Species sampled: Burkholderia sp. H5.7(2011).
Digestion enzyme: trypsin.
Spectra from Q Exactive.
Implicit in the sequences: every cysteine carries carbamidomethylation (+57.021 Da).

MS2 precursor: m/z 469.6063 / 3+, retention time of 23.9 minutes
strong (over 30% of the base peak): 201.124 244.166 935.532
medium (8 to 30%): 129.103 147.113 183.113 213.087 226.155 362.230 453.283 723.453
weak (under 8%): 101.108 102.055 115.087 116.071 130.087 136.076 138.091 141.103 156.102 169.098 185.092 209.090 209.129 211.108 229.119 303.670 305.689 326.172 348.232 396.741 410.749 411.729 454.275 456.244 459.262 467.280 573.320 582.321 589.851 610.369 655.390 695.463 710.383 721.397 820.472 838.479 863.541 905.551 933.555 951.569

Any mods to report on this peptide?
None to report.

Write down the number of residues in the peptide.
It contains 12 residues.

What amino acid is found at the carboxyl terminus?
Lysine, written K.

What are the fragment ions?
y1 +K = 147.113 | y2 +P = 244.166 | y4 +PD = 456.244 | y10²⁺ = 589.851 | b2 +EV = 229.119 | b3 +P = 326.172 | b5 +KR = 610.369 | b5²⁺ = 305.689 | b7 +EV = 838.479 | b8 +L = 951.569 | b10²⁺ +PD = 582.321 | y1-H2O = 129.103 | y1-NH3 = 130.087 | y2-H2O = 226.155 | y8-H2O = 935.532 | b2-H2O = 211.108 | b6-H2O = 721.397 | b7-H2O = 820.472 | b8-H2O = 933.555 | b8-H2O²⁺ = 467.280 | b10-H2O²⁺ = 573.320 | a1 = 102.055 | a2 = 201.124 | PD-CO internal = 185.092 | PD internal = 213.087 | PKREVL internal = 723.453 | imm K = 101.108

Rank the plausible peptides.
1) EVPKREVLPDPK (prob. 0.99)

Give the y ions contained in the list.
y1, y2, y4 and y10.

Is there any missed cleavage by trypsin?
2; cleavage was missed after K4 and R5.